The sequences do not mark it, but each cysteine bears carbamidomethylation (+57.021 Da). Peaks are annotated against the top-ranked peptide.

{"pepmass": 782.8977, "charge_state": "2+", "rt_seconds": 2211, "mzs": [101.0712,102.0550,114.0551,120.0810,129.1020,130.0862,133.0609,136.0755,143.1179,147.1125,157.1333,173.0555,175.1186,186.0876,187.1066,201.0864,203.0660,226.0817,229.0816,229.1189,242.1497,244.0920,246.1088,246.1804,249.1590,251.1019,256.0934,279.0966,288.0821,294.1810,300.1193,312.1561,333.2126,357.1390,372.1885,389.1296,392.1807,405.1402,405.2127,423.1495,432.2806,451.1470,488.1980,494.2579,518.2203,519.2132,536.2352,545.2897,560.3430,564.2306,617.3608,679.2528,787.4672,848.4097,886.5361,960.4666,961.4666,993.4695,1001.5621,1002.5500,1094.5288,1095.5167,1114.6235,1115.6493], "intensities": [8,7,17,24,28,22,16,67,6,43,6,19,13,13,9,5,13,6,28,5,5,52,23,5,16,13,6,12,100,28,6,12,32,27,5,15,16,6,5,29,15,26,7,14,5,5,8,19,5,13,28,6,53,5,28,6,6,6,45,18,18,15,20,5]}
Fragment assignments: {"147.1125": "y_1+ +K", "246.1804": "y_2+ +V", "333.2126": "y_3+ +S", "432.2806": "y_4+ +V", "560.3430": "y_5+ +Q", "617.3608": "y_6+ +G", "787.4672": "y_8+ +GI", "886.5361": "y_9+ +V", "1001.5621": "y_10+ +D", "173.0555": "b_2+ +N(deam)G", "288.0821": "b_3+ +D", "451.1470": "b_4+ +Y", "564.2306": "b_5+ +L", "679.2528": "b_6+ +D", "129.1020": "y_1-H2O+", "130.0862": "y_1-NH3+", "423.1495": "a_4+", "536.2352": "a_5+", "186.0876": "internal-GQ", "187.1066": "internal-VS", "229.1189": "internal-LD", "251.1019": "internal-DY-CO", "279.0966": "internal-DY", "372.1885": "internal-GQVS", "392.1807": "internal-DYL", "101.0712": "immonium Q", "136.0755": "immonium Y"}
Top hit: N(deam)GDYLDVGIGQVSVK - very strong
Theoretical neutral mass: 1563.7781 Da; Species: Homo sapiens; Order not fixed by the main ion series: N1-G2, G8-I9

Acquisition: The sample was prepared from Homo sapiens. The sample: run type: fraction series; material: post-mortem brain tissue; clinical group: dementia; fraction: ERLIC fraction 14. The sample was digested using trypsin. Fragmentation: HCD.